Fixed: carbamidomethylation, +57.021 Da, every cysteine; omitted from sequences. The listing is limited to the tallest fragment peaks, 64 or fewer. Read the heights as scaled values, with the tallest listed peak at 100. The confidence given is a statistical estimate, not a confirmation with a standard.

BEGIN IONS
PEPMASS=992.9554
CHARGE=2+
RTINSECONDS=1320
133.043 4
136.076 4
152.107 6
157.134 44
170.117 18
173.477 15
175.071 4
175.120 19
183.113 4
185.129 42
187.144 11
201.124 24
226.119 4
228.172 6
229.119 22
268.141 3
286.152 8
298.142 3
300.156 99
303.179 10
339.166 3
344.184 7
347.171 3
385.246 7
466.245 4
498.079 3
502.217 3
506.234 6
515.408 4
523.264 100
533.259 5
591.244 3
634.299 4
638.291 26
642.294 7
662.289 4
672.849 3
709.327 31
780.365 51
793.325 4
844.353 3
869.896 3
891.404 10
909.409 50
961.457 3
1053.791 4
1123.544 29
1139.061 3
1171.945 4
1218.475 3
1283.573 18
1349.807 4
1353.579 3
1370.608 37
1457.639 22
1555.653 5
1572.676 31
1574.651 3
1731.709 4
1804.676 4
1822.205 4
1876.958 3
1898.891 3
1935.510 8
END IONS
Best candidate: ALDLDSSCK[+86.0368]EAADGYQR (prob. 0.90)
Formula: C81H129N23O33S
Monoisotopic mass: 1983.8844 Da
Share of listed intensity explained: 80%
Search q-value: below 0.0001
Source protein: Stress-induced-phosphoprotein 1 (Stip1, Q60864)
Residues: 454-470
Neutral mass: 1983.896 Da
Residues the ladder does not order: A1-L2
Ion assignments:
175.120	y(1)
303.179	y(2)
466.245	y(3)
523.264	y(4)
638.291	y(5)
709.327	y(6)
780.365	y(7)
909.409	y(8)
1123.544	y(9)
1283.573	y(10)
642.294	y(10)²⁺
1370.608	y(11)
1457.639	y(12)
1572.676	y(13)
185.129	b(2)
300.156	b(3)
286.152	y(2)-NH3
506.234	y(4)-NH3
891.404	y(8)-H2O
1353.579	y(11)-NH3
844.353	b(8)-H2O
157.134	a(2)
175.071	internal-SS
201.124	internal-LD-CO
229.119	internal-LD
344.184	internal-K[+86.0368]E
591.244	internal-SCK[+86.0368]E
133.043	imm C(cam)
136.076	imm Y

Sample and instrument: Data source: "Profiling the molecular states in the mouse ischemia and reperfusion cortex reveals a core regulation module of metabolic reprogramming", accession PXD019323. The biological material was derived from Mus musculus. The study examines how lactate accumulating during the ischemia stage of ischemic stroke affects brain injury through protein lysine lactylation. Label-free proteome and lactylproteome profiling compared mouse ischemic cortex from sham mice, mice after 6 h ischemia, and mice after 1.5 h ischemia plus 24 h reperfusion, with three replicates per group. The sample was digested using trypsin. Fragmentation by HCD; spectra measured on Q Exactive Plus.